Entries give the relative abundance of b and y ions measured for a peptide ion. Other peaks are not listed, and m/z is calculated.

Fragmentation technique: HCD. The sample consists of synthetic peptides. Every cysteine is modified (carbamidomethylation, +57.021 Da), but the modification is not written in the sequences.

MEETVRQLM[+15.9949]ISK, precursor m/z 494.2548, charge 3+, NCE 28
'675.358' '999' y11++, '610.837' '791' y10++, '494.250' '255' b8++, '494.264' '255' y4, '261.090' '150' b2, '546.316' '131' y9++, '234.145' '66' y2, '147.113' '37' y1,
'495.792' '33' y8++, '347.229' '22' y3, '446.258' '18' y7++, '390.133' '15' b3, '735.407' '10' y6, '567.768' '9' b9++, '607.348' '7' y5, '491.181' '6' b4,
'1134.528' '4' b9

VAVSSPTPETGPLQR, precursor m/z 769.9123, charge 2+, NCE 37
'1095.579' '999' y10, '897.479' '779' y8, '171.113' '666' b2, '671.383' '336' y6, '1269.643' '308' y12, '175.119' '276' y1, '449.243' '238' y8++, '1182.611' '203' y11,
'513.314' '125' y4, '998.527' '113' y9, '270.181' '110' b3, '570.336' '108' y5, '800.426' '102' y7, '1368.712' '70' y13, '303.178' '44' y2, '444.245' '39' b5,
'357.213' '34' b4

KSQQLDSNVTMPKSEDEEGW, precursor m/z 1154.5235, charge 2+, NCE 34
'1076.453' '999' y9, '700.362' '374' b6, '1232.594' '286' b11, '1000.506' '224' b9, '1101.553' '176' b10, '901.437' '175' b8, '585.336' '129' b5, '205.097' '127' y1,
'344.193' '126' b3, '262.119' '123' y2, '1207.494' '121' y10, '979.400' '116' y8, '1308.541' '104' y11, '894.925' '92' b16++, '704.308' '81' y12++, '837.412' '76' b15++,
'472.251' '68' b4, '216.134' '50' b2, '551.280' '46' b10++, '391.161' '44' y3, '851.305' '34' y7, '1023.968' '34' b18++, '772.891' '32' b14++, '1052.479' '28' b19++,
'959.447' '27' b17++

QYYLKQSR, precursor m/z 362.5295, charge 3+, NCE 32
'390.210' '999' y3, '518.305' '835' y4, '175.119' '647' y1, '262.151' '437' y2, '631.389' '336' y5, '397.730' '161' y6++, '316.198' '155' y5++, '259.656' '148' y4++,
'794.452' '56' y6, '292.129' '35' b2

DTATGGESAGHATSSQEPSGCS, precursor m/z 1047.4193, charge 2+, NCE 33
'507.187' '999' y5, '266.081' '164' y2, '984.402' '91' b11, '1055.439' '75' b12, '323.102' '74' y3, '1156.487' '69' b13, '410.134' '62' y4, '636.229' '60' y6,
'217.082' '40' b2, '389.167' '40' b4, '1587.652' '36' b17, '1243.519' '32' b14, '288.119' '27' b3, '1458.609' '26' b16, '503.210' '18' b6, '632.252' '17' b7,
'1304.517' '16' y13, '794.330' '13' b17++, '1330.551' '13' b15, '764.288' '10' y7, '106.050' '4' y1

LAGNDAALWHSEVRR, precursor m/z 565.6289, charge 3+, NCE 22
'755.879' '999' y13++, '791.398' '482' y14++, '185.128' '168' b2, '612.833' '93' y10++, '727.368' '76' y12++, '670.347' '58' y11++, '577.315' '45' y9++, '242.150' '29' b3,
'175.119' '25' y1, '485.254' '21' y7++, '471.220' '20' b5, '541.796' '17' y8++, '356.193' '15' b4, '760.884' '12' b14++

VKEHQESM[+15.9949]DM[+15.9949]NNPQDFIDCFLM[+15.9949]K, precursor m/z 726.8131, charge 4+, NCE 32
'738.298' '999' b12++, '829.358' '917' y6, '829.371' '917' y13++, '294.148' '323' y2, '942.442' '317' y7, '714.331' '295' y5, '908.367' '292' b15++, '681.277' '270' b11++,
'715.328' '269' y11++, '1204.538' '237' y9, '147.113' '186' y1, '407.232' '175' y3, '554.301' '146' y4, '1089.511' '146' y8, '524.885' '132' b13+++, '751.373' '117' b6,
'494.272' '115' b4, '624.255' '109' b10++, '550.737' '105' b9++, '492.535' '105' b12+++, '786.825' '95' b13++, '981.901' '91' b16++, '605.914' '87' b15+++, '1475.589' '64' b12,
'622.331' '61' b5, '850.854' '59' b14++, '376.190' '47' b6++, '1100.468' '47' b9, '838.405' '46' b7, '228.171' '38' b2, '471.725' '37' y7++, '415.183' '27' y6++,
'419.706' '24' b7++, '357.213' '23' b3

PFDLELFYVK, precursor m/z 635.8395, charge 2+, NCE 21
'1026.551' '999' y8, '245.128' '556' b2, '360.155' '393' b3, '1173.619' '329' y9, '798.440' '271' y6, '602.282' '224' b5, '669.397' '219' y5, '911.524' '202' y7,
'473.239' '182' b4, '147.113' '174' y1, '556.313' '171' y4, '409.245' '142' y3, '1124.566' '127' b9, '715.366' '111' b6, '862.435' '91' b7, '246.181' '89' y2,
'1025.498' '70' b8

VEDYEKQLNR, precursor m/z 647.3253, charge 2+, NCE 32
'533.270' '999' y8++, '658.399' '927' y5, '597.791' '859' y9++, '530.305' '771' y4, '1065.532' '738' y8, '344.145' '699' b3, '787.442' '619' y6, '229.118' '580' b2,
'475.756' '537' y7++, '402.246' '382' y3, '950.505' '374' y7, '175.119' '243' y1, '289.162' '240' y2, '1194.575' '143' y9, '329.703' '118' y5++, '507.209' '91' b4,
'394.225' '79' y6++, '636.251' '74' b5, '892.405' '57' b7, '1005.489' '31' b8, '1119.532' '18' b9, '764.346' '15' b6

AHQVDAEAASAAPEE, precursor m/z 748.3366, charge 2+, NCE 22
'374.156' '999' y3, '1122.517' '454' b12, '445.193' '127' y4, '893.411' '62' b9, '1051.480' '52' b11, '561.762' '43' b12++, '751.337' '31' b7, '980.443' '29' b10,
'603.262' '29' y6, '822.374' '28' b8, '526.244' '22' b11++, '674.810' '17' b14++, '516.230' '16' y5, '674.299' '13' y7, '277.103' '12' y2, '490.725' '12' b10++,
'622.294' '10' b6, '436.230' '10' b4, '447.209' '9' b9++, '551.257' '9' b5, '610.289' '9' b13++, '745.336' '9' y8, '337.162' '5' b3, '209.103' '4' b2,
'148.060' '4' y1, '874.379' '3' y9, '411.691' '2' b8++, '1348.613' '2' b14, '945.416' '1' y10, '1287.570' '1' y13, '376.172' '1' b7++, '1060.443' '1' y11

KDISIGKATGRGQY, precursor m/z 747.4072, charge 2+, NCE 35
'937.485' '999' y9, '752.369' '494' y7, '1137.601' '468' y11, '244.129' '265' b2, '1050.569' '251' y10, '656.870' '241' b13++, '625.846' '237' y12++, '357.213' '237' b3,
'681.331' '203' y6, '880.464' '196' y8, '444.245' '161' b4, '569.304' '161' y11++, '683.360' '147' y13++, '557.329' '136' b5, '580.284' '104' y5, '1250.685' '78' y12,
'182.081' '72' y1, '742.446' '71' b7, '525.788' '54' y10++, '1365.712' '45' y13, '614.351' '38' b6, '592.841' '37' b12++, '469.246' '35' y9++, '813.483' '25' b8,
'564.330' '24' b11++, '523.262' '14' y4, '914.531' '14' b9, '310.140' '13' y2, '440.735' '7' y8++

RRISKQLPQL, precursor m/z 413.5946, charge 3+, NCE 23
'554.341' '999' b9++, '441.785' '489' b7++, '132.102' '190' y1, '490.312' '157' b8++, '357.213' '142' y3, '385.243' '63' b6++, '260.160' '25' y2